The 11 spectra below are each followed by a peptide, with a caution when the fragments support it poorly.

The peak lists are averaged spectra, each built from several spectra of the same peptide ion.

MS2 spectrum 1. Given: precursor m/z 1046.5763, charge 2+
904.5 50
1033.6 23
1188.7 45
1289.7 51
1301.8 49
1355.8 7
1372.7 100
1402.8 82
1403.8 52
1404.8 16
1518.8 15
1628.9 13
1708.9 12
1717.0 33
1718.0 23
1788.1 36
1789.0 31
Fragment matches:
m/z 904.5: y8
m/z 1033.6: y9
m/z 1289.7: y12
m/z 1402.8: y13
m/z 1717.0: y16
m/z 1188.7: b9
m/z 1301.8: b10
m/z 1372.7: b11
m/z 1628.9: y15-NH3
m/z 1355.8: b11-NH3
m/z 1403.8: y13 M+1
m/z 1718.0: y16 M+1
Proposed peptides:
- [+304.2054]-AAQDIANAELAPTHPIR, probability 90%
PTMs: an iTRAQ 8-plex tag on the N-terminus

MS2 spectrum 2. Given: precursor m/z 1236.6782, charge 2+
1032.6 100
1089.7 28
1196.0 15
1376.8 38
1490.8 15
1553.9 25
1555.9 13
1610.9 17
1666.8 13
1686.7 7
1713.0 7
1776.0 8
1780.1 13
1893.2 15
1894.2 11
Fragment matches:
m/z 1553.9: y11
m/z 1666.8: y12
m/z 1780.1: y13
m/z 1893.2: y14
m/z 1032.6: b6
m/z 1089.7: b7
m/z 1610.9: b12
m/z 1894.2: y14 M+1
Proposed peptides:
- [+304.2054]-C[+57.0215]DILLLGGGM[+15.9949]IFTFYK[+304.2054], probability 90%
PTMs: an iTRAQ 8-plex tag on the N-terminus, carbamidomethylation on C1, oxidation on M10 and an iTRAQ 8-plex tag on K16

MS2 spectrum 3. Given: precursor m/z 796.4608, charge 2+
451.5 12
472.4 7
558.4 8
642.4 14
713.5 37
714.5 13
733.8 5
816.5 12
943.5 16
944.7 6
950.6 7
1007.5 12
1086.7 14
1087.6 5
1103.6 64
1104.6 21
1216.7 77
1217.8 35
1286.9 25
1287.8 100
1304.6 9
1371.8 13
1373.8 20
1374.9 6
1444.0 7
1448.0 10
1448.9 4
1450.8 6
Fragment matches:
m/z 472.4: y4
m/z 642.4: y6
m/z 713.5: y7
m/z 943.5: y9
m/z 1103.6: y10
m/z 1216.7: y11
m/z 950.6: b6
m/z 1007.5: b7
m/z 1304.6: b10
m/z 714.5: y7 M+1
m/z 1104.6: y10 M+1
m/z 1217.8: y11 M+1
Proposed peptides:
- [+304.2054]-AIC[+57.0215]TEAGLLALR, probability 99%
PTMs: an iTRAQ 8-plex tag on the N-terminus and carbamidomethylation on C3

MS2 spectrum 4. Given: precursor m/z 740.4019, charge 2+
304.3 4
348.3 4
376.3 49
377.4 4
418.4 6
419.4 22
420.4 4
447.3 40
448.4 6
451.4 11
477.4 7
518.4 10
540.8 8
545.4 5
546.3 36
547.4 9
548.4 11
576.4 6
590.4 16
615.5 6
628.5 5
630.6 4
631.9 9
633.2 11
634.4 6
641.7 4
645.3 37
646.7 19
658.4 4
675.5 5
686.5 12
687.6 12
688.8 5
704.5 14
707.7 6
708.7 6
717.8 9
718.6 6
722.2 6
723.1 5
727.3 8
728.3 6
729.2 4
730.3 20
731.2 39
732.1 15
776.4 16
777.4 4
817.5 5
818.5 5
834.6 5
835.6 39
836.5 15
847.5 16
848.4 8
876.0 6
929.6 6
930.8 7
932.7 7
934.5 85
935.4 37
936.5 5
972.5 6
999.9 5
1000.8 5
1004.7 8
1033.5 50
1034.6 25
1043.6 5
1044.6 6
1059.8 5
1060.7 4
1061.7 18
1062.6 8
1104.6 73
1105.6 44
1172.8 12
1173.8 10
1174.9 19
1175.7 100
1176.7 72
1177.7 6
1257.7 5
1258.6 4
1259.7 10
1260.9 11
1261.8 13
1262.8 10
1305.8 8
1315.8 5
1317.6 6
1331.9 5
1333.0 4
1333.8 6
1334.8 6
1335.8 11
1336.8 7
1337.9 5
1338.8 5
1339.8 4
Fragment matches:
m/z 548.4: y4
m/z 645.3: y5
m/z 776.4: y6
m/z 847.5: y7
m/z 934.5: y8
m/z 1033.5: y9
m/z 1104.6: y10
m/z 376.3: b1
m/z 447.3: b2
m/z 546.3: b3
m/z 704.5: b5
m/z 835.6: b6
m/z 932.7: b7
m/z 1061.7: b8
m/z 1305.8: b10
m/z 628.5: y5-NH3
m/z 615.5: b4-H2O
m/z 686.5: b5-H2O
m/z 817.5: b6-H2O
m/z 1043.6: b8-H2O
m/z 348.3: a1
m/z 518.4: a3
m/z 419.4: a2 or y3
m/z 731.2: parent-H2O++
m/z 377.4: b1 M+1
m/z 448.4: b2 M+1
m/z 547.4: b3 M+1
m/z 777.4: y6 M+1
m/z 836.5: b6 M+1
m/z 848.4: y7 M+1
m/z 935.4: y8 M+1
m/z 1034.6: y9 M+1
m/z 1062.6: b8 M+1
m/z 1105.6: y10 M+1
Proposed peptides:
- [+304.2054]-AAVSAMPELMR, probability 99%
PTMs: an iTRAQ 8-plex tag on the N-terminus

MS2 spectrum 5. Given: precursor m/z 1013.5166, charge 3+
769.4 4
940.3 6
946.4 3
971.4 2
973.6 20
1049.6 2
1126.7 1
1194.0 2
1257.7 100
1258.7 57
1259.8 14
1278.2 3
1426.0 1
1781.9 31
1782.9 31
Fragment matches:
m/z 1257.7: y11
m/z 946.4: y16++
m/z 1781.9: b11
m/z 940.3: b12++
m/z 1258.7: y11 M+1
m/z 1782.9: b11 M+1
Proposed peptides:
- [+304.2054]-WYNPPWYNEQVPSTPYDPLVLR, probability 60%
- another sequence or form, probability 40%

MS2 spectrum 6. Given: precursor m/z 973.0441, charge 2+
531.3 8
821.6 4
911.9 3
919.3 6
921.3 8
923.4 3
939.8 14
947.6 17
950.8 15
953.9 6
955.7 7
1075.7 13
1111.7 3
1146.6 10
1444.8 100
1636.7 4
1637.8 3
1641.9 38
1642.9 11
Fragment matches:
m/z 531.3: y5
m/z 947.6: y9
m/z 1075.7: y10
m/z 1146.6: y11
m/z 1444.8: y14
m/z 1111.7: b8
Proposed peptides:
- [+304.2054]-PVPNSAQLGFVGEVAR, probability 90%
PTMs: an iTRAQ 8-plex tag on the N-terminus

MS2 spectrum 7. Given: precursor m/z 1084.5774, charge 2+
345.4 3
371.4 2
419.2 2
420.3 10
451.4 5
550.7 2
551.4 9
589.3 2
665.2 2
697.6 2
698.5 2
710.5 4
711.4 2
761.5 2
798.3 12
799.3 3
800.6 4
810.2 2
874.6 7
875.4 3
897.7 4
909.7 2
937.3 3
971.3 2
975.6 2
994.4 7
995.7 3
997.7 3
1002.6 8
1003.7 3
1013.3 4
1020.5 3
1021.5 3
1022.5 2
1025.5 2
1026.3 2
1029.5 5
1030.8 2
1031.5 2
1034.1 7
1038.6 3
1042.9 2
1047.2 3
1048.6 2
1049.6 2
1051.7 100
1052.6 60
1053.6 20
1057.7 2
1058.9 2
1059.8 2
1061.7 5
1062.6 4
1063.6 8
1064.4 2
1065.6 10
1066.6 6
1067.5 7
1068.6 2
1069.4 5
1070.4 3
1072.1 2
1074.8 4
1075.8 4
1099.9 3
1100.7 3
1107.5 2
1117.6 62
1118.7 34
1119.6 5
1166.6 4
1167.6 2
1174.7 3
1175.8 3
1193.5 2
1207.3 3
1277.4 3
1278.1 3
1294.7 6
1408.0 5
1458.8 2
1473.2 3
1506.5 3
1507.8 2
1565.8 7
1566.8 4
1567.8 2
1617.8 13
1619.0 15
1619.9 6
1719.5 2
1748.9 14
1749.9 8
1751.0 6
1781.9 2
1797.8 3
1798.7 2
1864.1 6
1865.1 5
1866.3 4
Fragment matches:
m/z 371.4: y3
m/z 589.3: y5
m/z 800.6: y8
m/z 1051.7: y11
m/z 1166.6: y12
m/z 1294.7: y13
m/z 1617.8: y16
m/z 1748.9: y17
m/z 420.3: b1
m/z 551.4: b2
m/z 874.6: b5
m/z 1002.6: b6
m/z 1117.6: b7
m/z 1174.7: b8
m/z 1797.8: b15
m/z 1003.7: b6 M+1
m/z 1052.6: y11 M+1
m/z 1118.7: b7 M+1
m/z 1167.6: y12 M+1
m/z 1619.0: y16 M+1
m/z 1749.9: y17 M+1
m/z 1798.7: b15 M+1
Proposed peptides:
- [+304.2054]-DMPLLQDGPPPGGFAPVR, probability 99%
PTMs: an iTRAQ 8-plex tag on the N-terminus

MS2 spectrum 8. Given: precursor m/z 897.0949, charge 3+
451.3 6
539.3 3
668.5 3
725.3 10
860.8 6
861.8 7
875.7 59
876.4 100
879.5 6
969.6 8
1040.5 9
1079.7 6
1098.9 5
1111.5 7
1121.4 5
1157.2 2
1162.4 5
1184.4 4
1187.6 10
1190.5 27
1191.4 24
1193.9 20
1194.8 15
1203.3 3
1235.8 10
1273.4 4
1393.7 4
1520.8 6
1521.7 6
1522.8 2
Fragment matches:
m/z 451.3: y1
m/z 860.8: y12++
m/z 539.3: b2
m/z 725.3: b4
m/z 969.6: b6
m/z 1187.6: b8
m/z 1520.8: b11
m/z 1040.5: b7 or y15++
m/z 1521.7: b11 M+1
Proposed peptides:
- [+304.2054]-YAADEDAFFADYAEAHM[+15.9949]K[+304.2054], probability 90%
PTMs: an iTRAQ 8-plex tag on the N-terminus, oxidation on M17 and an iTRAQ 8-plex tag on K18

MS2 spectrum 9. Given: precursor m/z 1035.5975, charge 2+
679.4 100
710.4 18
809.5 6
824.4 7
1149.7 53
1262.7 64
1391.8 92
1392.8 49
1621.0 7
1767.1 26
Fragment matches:
m/z 679.4: y3
m/z 710.4: b4
m/z 1149.7: b8
m/z 1262.7: b9
m/z 1391.8: b10
m/z 1392.8: b10 M+1
Proposed peptides:
- [+304.2054]-GYANLVNLIEPMK[+304.2054], probability 90%
PTMs: an iTRAQ 8-plex tag on the N-terminus and an iTRAQ 8-plex tag on K13

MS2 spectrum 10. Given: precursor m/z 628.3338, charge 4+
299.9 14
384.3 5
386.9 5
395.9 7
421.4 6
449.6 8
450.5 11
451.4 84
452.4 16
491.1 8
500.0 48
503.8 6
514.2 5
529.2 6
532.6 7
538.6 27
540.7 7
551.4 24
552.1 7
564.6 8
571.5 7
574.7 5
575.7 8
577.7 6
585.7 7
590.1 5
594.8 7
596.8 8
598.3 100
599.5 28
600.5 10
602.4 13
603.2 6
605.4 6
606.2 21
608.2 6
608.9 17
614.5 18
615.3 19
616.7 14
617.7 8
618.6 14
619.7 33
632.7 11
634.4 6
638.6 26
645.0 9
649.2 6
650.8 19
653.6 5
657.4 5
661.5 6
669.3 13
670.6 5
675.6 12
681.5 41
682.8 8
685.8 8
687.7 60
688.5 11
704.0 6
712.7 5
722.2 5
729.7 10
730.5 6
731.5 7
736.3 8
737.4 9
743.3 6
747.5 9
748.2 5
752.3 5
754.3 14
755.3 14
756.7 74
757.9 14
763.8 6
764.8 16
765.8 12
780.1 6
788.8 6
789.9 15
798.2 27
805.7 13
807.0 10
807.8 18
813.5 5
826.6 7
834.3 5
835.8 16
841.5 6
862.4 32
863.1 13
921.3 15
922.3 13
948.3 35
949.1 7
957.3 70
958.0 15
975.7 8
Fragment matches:
m/z 451.4: y1
m/z 598.3: y2
m/z 299.9: y2++
m/z 669.3: y3
m/z 841.5: y5
m/z 650.8: y10++
m/z 500.0: b6++
m/z 807.0: b12++
m/z 835.8: b13++
m/z 957.3: b16++
m/z 756.7: b11++ or y12++
m/z 452.4: y1 M+1
m/z 599.5: y2 M+1
Proposed peptides:
- [+304.2054]-LNLHSEPDGPFTGN[+0.9840]GAFK[+304.2054], probability 98%
PTMs: an iTRAQ 8-plex tag on the N-terminus, deamidation on N14 and an iTRAQ 8-plex tag on K18

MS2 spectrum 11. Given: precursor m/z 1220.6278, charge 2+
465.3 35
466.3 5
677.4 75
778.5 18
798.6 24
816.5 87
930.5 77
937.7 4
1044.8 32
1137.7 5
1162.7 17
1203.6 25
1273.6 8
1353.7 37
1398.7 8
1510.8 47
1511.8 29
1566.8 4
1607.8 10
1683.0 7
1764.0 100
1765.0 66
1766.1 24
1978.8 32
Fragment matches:
m/z 816.5: y8
m/z 930.5: y9
m/z 1353.7: y12
m/z 1764.0: y16
m/z 465.3: b1
m/z 778.5: b4
m/z 1510.8: b10
m/z 798.6: y8-H2O
m/z 1607.8: b11-NH3
m/z 677.4: b3 or y12++
m/z 466.3: b1 M+1
m/z 1511.8: b10 M+1
m/z 1765.0: y16 M+1
Proposed peptides:
- [+304.2054]-C[+57.0215]PDTPIVFYINGN[+0.9840]GGLLER, probability 65%
- [+304.2054]-C[+57.0215]PDTPIVFYIN[+0.9840]GNGGLLER, probability 25%
Too few site-determining ions to place the modification firmly.

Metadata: Source species: Arabidopsis thaliana. The technique used to fragment the peptides was CID. Fragment m/z values are accurate only to about 0.5.